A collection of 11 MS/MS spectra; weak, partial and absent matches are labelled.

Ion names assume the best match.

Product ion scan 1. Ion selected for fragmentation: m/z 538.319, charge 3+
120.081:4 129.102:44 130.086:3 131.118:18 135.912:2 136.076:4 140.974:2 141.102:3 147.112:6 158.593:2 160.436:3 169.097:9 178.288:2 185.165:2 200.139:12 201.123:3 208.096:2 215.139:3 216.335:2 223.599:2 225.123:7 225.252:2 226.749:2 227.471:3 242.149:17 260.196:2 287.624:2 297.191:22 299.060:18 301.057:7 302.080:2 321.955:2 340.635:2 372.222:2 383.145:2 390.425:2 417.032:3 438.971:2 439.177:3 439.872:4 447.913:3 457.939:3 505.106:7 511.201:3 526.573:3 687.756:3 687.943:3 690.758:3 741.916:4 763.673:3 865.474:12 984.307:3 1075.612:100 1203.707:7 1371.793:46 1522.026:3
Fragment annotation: y1 at 147.11, y2 at 260.20, y8 at 865.47, y10 at 1075.61, y11 at 1203.71, y13 at 1371.79, y13^3 at 457.94, b2 at 242.15, y1-18 at 129.10, y1-17 at 130.09, y14-17^2 at 741.92, b2-17 at 225.12, int. PA-28 at 141.10, int. PA at 169.10, int. AK at 200.14, int. IS at 201.12, int. PAK at 297.19, immonium F at 120.08
First choice: IQPAKPISFSNGIIK
Assignment confidence: 0.90
Mods: none
Elemental formula: C75H125N19O20
Bond coverage: 6 of 14

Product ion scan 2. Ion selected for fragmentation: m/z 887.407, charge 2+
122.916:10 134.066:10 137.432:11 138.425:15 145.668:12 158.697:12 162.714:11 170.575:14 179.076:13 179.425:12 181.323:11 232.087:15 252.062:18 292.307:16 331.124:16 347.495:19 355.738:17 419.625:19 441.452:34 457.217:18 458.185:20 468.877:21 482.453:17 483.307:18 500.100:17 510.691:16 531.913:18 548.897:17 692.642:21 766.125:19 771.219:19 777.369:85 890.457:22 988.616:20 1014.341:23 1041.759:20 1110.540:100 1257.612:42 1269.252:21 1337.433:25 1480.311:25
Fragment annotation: y7 at 777.37, y8 at 890.46, y10 at 1110.54, y11 at 1257.61, b3 at 331.12
First choice: ESNWFGYIAVTSDER
Assignment confidence: 0.90
Mods: none
Elemental formula: C79H112N20O27
Bond coverage: 5 of 14

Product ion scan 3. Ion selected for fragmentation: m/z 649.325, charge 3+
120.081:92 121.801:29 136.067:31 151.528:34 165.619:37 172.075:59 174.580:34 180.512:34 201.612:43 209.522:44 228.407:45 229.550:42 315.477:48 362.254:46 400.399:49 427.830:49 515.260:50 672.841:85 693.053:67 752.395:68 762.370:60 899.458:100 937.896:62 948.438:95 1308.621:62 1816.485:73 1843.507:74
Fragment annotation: y6 at 762.37, y8 at 948.44, b7 at 752.40, b8 at 899.46, y9-18^2 at 515.26, immonium F at 120.08
First choice: LPQGDQLFVDAPEM[+15.9949]IEK
Assignment confidence: 0.90
Mods: oxidation on M14
Elemental formula: C86H136N20O29S
Bond coverage: 4 of 16

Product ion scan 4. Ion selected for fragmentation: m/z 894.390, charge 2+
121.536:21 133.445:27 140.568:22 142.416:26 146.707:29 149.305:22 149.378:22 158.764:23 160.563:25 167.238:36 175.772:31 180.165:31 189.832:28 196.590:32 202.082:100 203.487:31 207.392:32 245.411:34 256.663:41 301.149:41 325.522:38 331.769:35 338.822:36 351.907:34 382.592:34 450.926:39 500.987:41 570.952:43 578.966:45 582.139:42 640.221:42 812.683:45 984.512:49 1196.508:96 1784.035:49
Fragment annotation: y11 at 1196.51, b2 at 202.08, b3 at 301.15
First choice: SNVSGFGSDQFDTSDPK
Assignment confidence: 0.60

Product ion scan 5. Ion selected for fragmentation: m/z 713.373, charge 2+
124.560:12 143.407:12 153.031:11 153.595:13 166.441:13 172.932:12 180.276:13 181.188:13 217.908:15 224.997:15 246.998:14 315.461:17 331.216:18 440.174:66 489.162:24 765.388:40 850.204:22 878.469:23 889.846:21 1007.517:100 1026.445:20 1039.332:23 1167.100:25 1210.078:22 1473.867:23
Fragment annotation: y6 at 765.39, y7 at 878.47, y8 at 1007.52
First choice: FSAIEIYNEAIR
Assignment confidence: 0.90
Mods: none
Elemental formula: C65H100N16O20
Bond coverage: 3 of 11

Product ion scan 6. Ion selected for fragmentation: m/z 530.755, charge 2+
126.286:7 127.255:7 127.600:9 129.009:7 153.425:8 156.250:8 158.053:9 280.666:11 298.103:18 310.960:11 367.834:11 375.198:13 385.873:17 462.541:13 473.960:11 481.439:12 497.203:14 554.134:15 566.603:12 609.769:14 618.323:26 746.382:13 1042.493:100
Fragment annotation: y4 at 375.20, y7 at 618.32, y8 at 746.38, b3-17 at 298.10, b5-17 at 497.20
First choice: QADQATANGGK
Assignment confidence: 0.90
Mods: none
Elemental formula: C41H69N15O18
Bond coverage: 3 of 10

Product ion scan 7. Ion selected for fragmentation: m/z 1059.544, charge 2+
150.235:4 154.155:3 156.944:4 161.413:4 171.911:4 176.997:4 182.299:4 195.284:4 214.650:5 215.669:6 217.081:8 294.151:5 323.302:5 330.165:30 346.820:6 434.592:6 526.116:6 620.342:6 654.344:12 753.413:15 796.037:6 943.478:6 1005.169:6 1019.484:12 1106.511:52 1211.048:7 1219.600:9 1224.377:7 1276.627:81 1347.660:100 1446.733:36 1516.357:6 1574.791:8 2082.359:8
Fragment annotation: y9 at 1019.48, y10 at 1106.51, y11 at 1219.60, y12 at 1276.63, y13 at 1347.66, y14 at 1446.73, y15 at 1574.79, b2 at 217.08, b3 at 330.17, b6-18 at 654.34, b7-18 at 753.41
First choice: SELLTQVAGLSATDVEDIEK
Assignment confidence: 0.90
Mods: none
Elemental formula: C90H152N22O36
Bond coverage: 9 of 19

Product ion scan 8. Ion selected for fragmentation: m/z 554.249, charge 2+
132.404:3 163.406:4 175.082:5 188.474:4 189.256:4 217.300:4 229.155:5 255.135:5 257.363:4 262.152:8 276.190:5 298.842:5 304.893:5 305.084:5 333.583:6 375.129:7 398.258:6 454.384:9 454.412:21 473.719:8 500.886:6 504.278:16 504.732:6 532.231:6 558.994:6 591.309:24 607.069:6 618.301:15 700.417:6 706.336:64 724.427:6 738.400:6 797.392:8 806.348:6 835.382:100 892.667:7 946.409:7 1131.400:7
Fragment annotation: y2 at 262.15, y4 at 504.28, y5 at 591.31, y6 at 706.34, y7 at 835.38, y8-17 at 946.41
First choice: SGQEDSELSR
Assignment confidence: 0.99
Mods: none
Elemental formula: C42H70N14O21
Bond coverage: 5 of 9

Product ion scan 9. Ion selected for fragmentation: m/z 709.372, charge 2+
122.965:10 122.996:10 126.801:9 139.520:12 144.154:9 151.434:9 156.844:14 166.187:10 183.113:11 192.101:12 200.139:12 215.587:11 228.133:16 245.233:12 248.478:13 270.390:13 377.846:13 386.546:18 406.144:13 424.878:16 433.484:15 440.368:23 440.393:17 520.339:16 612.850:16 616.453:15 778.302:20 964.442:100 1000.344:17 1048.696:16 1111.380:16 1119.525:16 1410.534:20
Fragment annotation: y8 at 964.44, b2 at 228.13, a2 at 200.14
First choice: QVLLSMLDDEVR
Assignment confidence: 0.60

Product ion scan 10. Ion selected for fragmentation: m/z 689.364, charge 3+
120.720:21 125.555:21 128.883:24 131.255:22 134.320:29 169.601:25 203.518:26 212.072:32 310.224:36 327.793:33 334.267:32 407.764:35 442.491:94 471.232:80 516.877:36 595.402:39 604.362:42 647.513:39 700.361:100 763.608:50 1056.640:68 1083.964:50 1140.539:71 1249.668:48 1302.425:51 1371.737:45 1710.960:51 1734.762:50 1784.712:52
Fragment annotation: y6 at 700.36, b12 at 1140.54, y13-18 at 1249.67
First choice: TPITEEQAAAAGLLAELPDR
Assignment confidence: 0.60

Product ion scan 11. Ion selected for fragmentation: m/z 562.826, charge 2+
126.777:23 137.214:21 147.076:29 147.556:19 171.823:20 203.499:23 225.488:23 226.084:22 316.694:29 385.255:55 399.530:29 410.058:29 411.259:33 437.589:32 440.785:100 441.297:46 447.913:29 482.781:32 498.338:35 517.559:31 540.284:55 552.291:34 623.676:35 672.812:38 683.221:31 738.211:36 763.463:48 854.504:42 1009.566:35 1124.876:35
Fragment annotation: y3 at 385.26, y4 at 498.34, y7 at 854.50, y8-18^2 at 482.78
First choice: AAQNELLPLR
Assignment confidence: 0.90
Mods: none
Elemental formula: C49H85N15O15
Bond coverage: 3 of 9

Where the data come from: The sample under study is from Arabidopsis thaliana. Digestion enzyme: trypsin. Spectrometer: Q Exactive. Note that fragments of known charge are reported as if singly charged.